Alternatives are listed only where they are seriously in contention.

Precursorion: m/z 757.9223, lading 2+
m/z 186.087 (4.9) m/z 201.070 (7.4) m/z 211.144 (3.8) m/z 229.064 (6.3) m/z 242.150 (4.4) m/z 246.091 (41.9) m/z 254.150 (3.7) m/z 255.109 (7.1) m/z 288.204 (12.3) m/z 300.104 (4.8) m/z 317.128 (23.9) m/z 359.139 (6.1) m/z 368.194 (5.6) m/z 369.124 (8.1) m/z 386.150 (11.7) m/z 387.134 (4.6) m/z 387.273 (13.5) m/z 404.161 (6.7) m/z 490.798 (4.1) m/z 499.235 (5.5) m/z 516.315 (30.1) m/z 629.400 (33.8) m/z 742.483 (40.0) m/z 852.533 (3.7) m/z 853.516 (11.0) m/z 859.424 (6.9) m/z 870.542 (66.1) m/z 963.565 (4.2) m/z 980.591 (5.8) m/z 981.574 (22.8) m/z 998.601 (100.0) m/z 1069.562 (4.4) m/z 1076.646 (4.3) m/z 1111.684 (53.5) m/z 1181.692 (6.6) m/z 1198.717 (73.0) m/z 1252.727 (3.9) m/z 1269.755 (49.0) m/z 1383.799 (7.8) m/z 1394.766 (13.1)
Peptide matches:
* MNASLQQLIEVLR: 0.99
Modified residues: none
Calculated mass: 1513.8286 Da
Explained intensity: 90%
From protein: Acetyl-CoA carboxylase (ACC1, Q00955)
Specificity: one end was not made by the enzyme
Order not shown by the fragments: L12-R13
Assigned peaks: 186.087 internal NA | 229.064 b2-NH3 | 242.150 internal LQ | 246.091 b2 | 288.204 y2 | 300.104 b3-NH3 | 317.128 b3 | 386.150 b4-H2O | 387.134 b4-NH3 | 387.273 y3 | 404.161 b4 | 490.798 y8-H2O^2 | 499.235 b5-H2O | 516.315 y4 | 629.400 y5 | 742.483 y6 | 852.533 y7-H2O | 853.516 y7-NH3 | 870.542 y7 | 980.591 y8-H2O | 981.574 y8-NH3 | 998.601 y8 | 1111.684 y9 | 1181.692 y10-NH3 | 1198.717 y10 | 1252.727 y11-NH3 | 1269.755 y11 | 1383.799 y12

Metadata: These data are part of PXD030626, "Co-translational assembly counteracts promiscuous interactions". organism=Saccharomyces cerevisiae. Sample conditions: material: affinity pull-down eluate. Proteins were proteolysed with trypsin. For these measurements the instrument was Orbitrap Fusion Lumos. Peaks come from MaxQuant's processed lists, in which most multiply charged fragments are given as 1+.